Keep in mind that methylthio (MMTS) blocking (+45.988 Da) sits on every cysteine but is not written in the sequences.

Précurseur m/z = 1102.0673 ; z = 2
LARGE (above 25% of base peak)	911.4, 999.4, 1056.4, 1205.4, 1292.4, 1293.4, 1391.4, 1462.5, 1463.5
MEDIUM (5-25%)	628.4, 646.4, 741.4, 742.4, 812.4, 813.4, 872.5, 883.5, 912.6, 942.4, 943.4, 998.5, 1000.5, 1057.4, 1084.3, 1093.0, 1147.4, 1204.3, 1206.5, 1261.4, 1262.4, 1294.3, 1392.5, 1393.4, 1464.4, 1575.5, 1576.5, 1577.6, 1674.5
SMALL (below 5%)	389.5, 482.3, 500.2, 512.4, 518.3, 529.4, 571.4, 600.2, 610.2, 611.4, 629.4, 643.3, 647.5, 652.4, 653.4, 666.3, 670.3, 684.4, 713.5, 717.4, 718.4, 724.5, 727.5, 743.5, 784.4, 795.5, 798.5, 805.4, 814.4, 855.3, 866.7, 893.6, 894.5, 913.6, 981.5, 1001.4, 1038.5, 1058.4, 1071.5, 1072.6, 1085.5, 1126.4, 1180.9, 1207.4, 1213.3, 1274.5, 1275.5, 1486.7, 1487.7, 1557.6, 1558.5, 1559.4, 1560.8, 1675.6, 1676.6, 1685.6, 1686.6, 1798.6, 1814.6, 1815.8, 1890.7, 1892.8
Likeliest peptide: KLASEVIAVSCGGPQAQETLR, high, 99%
PTMs: only the fixed ones
Elemental formula: C92H159N27O31S2
Theoretical neutral mass: 2202.1137 Da
Share of listed intensity explained: 80%
Bond coverage: 13 of 20
Protein: Electron transfer flavoprotein subunit beta (BEMITA_LOCUS3692, A0A9P0EYD9)
Residues whose order the peaks leave open: K1-A3, S4-V6, P14-Q15, T19-R21
Annotated peaks:
ion	m/z
y4-18	500.2
y4	518.3
a6	600.2
b6-18	610.2
b6	628.4
b6 M+1	629.4
y5	646.4
y5 M+1	647.5
y6	717.4
y6 M+1	718.4
b7	741.4
b7 M+1	742.4
a8	784.4
b8-17	795.5
b8	812.4
b8 M+1	813.4
a9	883.5
b9	911.4
b9 M+1	912.6
y8	942.4
y8 M+1	943.4
b10	998.5
y9	999.4
y9 M+1	1000.5
y10-18	1038.5
y10	1056.4
y10 M+1	1057.4
prec-18^2	1093.0
b11	1147.4
b12	1204.3
y11	1205.4
y11 M+1	1206.5
b13	1261.4
b13 M+1	1262.4
y12-18	1274.5
y12-17	1275.5
y12	1292.4
y12 M+1	1293.4
y13	1391.4
y13 M+1	1392.5
y14	1462.5
y14 M+1	1463.5
b15	1486.7
b15 M+1	1487.7
y15	1575.5
y15 M+1	1576.5
b17	1685.6
b17 M+1	1686.6
b18	1814.6
b18 M+1	1815.8
y18	1890.7

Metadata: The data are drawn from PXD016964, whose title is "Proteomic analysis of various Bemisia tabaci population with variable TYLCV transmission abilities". Source species: Bemisia tabaci. Recorded for this sample: material: whole adult insects; medium: cotton seedlings. Proteins were digested with trypsin. Instrument used: LTQ Orbitrap Velos. The fragment scans are low resolution (about ±0.5 m/z).